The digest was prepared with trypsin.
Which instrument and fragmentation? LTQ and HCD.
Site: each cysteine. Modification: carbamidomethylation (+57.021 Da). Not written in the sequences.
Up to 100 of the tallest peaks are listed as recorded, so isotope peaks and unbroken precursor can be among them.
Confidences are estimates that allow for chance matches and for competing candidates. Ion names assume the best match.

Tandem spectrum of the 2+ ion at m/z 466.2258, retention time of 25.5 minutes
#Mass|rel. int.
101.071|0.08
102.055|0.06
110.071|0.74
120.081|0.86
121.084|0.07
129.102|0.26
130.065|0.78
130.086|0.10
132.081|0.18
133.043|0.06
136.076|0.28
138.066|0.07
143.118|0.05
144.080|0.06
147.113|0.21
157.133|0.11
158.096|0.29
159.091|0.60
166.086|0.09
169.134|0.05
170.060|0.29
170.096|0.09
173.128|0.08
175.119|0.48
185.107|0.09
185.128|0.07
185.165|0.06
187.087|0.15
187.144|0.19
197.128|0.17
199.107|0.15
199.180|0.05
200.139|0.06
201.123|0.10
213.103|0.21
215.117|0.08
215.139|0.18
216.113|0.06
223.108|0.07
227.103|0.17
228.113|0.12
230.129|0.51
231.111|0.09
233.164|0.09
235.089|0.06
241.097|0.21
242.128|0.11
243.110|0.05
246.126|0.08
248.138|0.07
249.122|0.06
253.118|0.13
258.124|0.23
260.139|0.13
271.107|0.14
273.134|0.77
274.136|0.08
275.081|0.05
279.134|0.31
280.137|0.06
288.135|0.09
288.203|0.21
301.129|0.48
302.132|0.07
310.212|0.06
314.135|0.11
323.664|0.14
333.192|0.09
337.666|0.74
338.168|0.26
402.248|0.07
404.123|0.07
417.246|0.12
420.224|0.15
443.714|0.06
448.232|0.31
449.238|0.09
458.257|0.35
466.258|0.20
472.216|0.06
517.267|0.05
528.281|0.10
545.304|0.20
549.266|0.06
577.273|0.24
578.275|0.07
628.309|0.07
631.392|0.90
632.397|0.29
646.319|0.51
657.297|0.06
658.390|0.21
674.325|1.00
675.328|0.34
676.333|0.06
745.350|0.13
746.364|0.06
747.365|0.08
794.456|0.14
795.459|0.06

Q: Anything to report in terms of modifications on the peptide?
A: No, there is none to report.

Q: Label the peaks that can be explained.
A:
y1	175.119
y3	448.232
y4	577.273
y5	674.325
y5^2+	337.666
b2	258.124
y5-NH3	657.297
a2	230.129
PES internal	314.135
imm(E)	102.055
imm(W)	159.091
y5^2+ M+1	338.168
y3 M+1	449.238
y4 M+1	578.275
y5 M+1	675.328
y5 M+2	676.333

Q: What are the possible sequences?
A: WAPESWR (high, 99%)

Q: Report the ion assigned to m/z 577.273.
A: The ion observed at m/z 577.273 is y4. It represents the last 4 residues (ESWR), charge 1+.